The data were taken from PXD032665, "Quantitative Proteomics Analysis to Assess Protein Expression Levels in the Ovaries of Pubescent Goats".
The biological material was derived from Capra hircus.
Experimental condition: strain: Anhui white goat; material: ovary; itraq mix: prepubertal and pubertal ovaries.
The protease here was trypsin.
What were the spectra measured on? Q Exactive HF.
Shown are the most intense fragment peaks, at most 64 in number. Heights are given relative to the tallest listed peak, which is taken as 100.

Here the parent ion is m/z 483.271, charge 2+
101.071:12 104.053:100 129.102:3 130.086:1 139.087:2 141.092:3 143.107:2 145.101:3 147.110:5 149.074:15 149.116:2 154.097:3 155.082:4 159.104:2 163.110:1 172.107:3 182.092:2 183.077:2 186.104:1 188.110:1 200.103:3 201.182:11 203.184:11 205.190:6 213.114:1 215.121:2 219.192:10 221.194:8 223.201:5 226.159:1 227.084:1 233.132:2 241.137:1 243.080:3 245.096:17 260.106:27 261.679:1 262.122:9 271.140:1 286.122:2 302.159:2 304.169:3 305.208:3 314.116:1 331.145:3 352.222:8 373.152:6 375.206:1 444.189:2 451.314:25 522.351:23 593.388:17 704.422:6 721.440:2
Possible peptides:
1. MP(ox)GAAAK(itraq8), probability 80%
2. M(ox)PGAAAK(itraq8), probability 10%
These differ only in where the modification sits.
Source protein: Translation initiation factor eIF2B subunit beta (EIF2B2, A0A452FEY1); Position in protein: 1-7
Peaks accounted for, assuming the first:
104.053 immonium M
200.103 int. GAA
227.084 b2-H2O
245.096 b2
271.140 int. GAAA
305.208 tag ion
373.152 b4
444.189 b5
451.314 y1
522.351 y2
593.388 y3
704.422 y5-NH3
721.440 y5